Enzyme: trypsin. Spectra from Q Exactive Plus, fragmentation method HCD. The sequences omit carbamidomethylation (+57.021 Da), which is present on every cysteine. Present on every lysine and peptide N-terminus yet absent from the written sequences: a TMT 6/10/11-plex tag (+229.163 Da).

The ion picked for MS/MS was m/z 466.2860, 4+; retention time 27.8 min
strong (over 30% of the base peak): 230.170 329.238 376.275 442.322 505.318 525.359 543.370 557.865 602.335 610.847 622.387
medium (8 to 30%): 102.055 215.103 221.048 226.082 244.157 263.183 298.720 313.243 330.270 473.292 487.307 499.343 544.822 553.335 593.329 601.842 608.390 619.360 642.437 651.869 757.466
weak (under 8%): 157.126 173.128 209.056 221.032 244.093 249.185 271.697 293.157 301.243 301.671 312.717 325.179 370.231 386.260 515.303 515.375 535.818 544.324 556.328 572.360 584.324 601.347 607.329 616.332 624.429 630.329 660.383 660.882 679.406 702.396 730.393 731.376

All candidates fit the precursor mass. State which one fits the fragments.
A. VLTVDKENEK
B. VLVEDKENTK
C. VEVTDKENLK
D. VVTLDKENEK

A, which is VLTVDKENEK.

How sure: 0.99
Ion assignments:
- y1, 376.275
- y2, 505.318
- y3, 619.360
- y5^2+, 553.335
- y6^2+, 610.847
- y7^2+, 660.383
- b1, 329.238
- b2, 442.322
- b3, 543.370
- b4, 642.437
- b5, 757.466
- b6^2+, 557.865
- b7^2+, 622.387
- b8^2+, 679.406
- y2-H2O, 487.307
- y2-H2O^2+, 244.157
- y3-H2O, 601.347
- y3-NH3, 602.335
- y3-NH3^2+, 301.671
- y4-H2O, 730.393
- y4-NH3, 731.376
- y5-H2O^2+, 544.324
- y5-NH3^2+, 544.822
- y6-H2O^2+, 601.842
- y7-NH3^2+, 651.869
- y8-NH3^2+, 702.396
- b3-H2O, 525.359
- b4-H2O, 624.429
- a1, 301.243
- a3, 515.375
- int VD, 215.103
- int EN-H2O, 226.082
- int EN, 244.093
- int DK, 473.292
- int VDK, 572.360
- immonium E, 102.055
- whole tag, 230.170
- y7^2+ isotope, 660.882